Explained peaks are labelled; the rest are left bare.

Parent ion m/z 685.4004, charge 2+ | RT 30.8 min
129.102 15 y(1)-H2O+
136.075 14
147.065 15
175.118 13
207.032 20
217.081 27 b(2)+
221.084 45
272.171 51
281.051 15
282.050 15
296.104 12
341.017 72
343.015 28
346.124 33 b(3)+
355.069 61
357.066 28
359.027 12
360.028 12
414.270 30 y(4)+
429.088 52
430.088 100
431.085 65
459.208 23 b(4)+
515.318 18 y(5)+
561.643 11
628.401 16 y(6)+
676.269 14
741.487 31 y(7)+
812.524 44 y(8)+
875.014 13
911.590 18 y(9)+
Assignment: SEELVALLTPVAK [secure]
Molecular formula: C62H108N14O20
Calculated monoisotopic mass: 1368.7864 Da
Precursor neutral mass: 1368.786 Da
Order taken from the database: S1-E2, P10-K13

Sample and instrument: The sample: material: biological traces on historical clothing; extract: SDS-PAGE single band, trypsin digest. enzyme=trypsin. Instrument for these spectra: Orbitrap Astral.